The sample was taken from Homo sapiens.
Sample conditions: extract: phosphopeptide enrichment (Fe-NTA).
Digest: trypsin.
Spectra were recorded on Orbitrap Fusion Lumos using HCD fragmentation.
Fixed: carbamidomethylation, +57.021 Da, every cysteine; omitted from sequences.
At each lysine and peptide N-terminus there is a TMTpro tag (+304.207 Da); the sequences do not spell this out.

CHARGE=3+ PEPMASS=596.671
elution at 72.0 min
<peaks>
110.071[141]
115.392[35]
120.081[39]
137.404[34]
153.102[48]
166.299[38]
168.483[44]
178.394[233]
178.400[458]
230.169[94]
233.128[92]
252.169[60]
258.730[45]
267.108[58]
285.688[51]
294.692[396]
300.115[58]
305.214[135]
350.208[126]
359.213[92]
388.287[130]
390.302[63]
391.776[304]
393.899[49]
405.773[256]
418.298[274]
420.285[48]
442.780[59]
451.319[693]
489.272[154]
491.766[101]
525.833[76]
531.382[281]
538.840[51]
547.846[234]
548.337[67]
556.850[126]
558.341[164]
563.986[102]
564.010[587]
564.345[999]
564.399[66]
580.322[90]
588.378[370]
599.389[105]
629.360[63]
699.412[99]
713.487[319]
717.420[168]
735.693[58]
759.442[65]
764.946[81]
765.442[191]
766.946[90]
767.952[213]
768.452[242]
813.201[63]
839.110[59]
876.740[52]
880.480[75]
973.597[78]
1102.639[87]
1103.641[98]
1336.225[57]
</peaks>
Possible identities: {"LILS[Phospho]PYEHK": "99%"}
Chemical formula: C68[13C]14H133N14[15N]4O23P
Calculated monoisotopic mass: 1786.9880 Da
Share of listed intensity explained: 54%
Bond coverage: 7 of 8
Protein: Coiled-coil domain-containing protein 66 (CCDC66, A2RUB6)
Species: Homo sapiens
Observed mass: 1786.991 Da
Order not fixed by the main ion series: L3-S4
Ion assignments: 451.319: y1 +K, 588.378: y2 +H, 294.692: y2^2+, 717.420: y3 +E, 359.213: y3^2+, 880.480: y4 +Y, 489.272: y5^2+ +P, 418.298: b1 +L, 531.382: b2 +I, 699.412: y3-H2O, 350.208: y3-H2O^2+, 580.322: y7-H3PO4^2+, 713.487: b4-H3PO4, 973.597: b6-H3PO4, 1102.639: b7-H3PO4, 390.302: a1, 564.010: p-H3PO4^3+, 267.108: int. EH, 110.071: immonium H, 305.214: cleaved tag, 564.345: p-H3PO4^3+ iso1, 1103.641: b7-H3PO4 iso1